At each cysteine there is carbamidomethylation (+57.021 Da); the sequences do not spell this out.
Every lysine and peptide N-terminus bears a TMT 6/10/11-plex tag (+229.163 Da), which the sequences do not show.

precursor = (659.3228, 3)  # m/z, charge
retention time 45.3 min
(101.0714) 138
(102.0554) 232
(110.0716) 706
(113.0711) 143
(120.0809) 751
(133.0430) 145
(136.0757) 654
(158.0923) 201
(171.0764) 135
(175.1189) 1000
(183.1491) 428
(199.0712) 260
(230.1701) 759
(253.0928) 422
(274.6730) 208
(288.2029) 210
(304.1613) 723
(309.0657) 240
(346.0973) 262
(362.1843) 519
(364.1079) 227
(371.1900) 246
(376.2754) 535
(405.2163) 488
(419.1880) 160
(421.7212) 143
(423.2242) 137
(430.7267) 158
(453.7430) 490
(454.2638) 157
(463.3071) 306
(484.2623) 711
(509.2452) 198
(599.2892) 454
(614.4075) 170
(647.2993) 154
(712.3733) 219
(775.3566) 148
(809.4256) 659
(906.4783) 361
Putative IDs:
- SHEGTFEAIQLDDER [high]
Formula: C81[13C]4H131N22[15N]O31; Error: -1.0 ppm; Intensity explained: 43%; Bond coverage: 8 of 14; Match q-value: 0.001; Species: Homo sapiens; Order not shown by the fragments: S1-H2, E3-T5, F6-E7, A8-I9, L11-D12
Explained peaks: Q immonium at 101.0714 | E immonium at 102.0554 | H immonium at 110.0716 | F immonium at 120.0809 | y1-NH3 at 158.0923 | y1 at 175.1189 | whole tag at 230.1701 | y2 at 304.1613 | b5-H2O^2 at 362.1843 | b5^2 at 371.1900 | y3 at 419.1880 | b2 at 454.2638 | b7^2 at 509.2452 | y5 at 647.2993 | y6 at 775.3566

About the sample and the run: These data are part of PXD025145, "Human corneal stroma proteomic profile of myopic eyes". Organism of origin: Homo sapiens. Cross-sectional case-control study comparing the corneal stroma proteome of eyes with low versus high myopia, using lenticules removed during small incision lenticule extraction surgery. Nine eyes per group were pooled into three mixtures per group, labelled with TMT and analysed together in one multiplex split into fractions; key proteins were validated by PRM. The sample: run type: fraction series; material: corneal stroma tissue (surgical lenticule); clinical group: myopia; tmt channels: low myopia (3 pools) and high myopia (3 pools); fraction: fraction 2. The proteins had been digested by trypsin. Tandem mass spectra were obtained on Q Exactive by means of HCD fragmentation.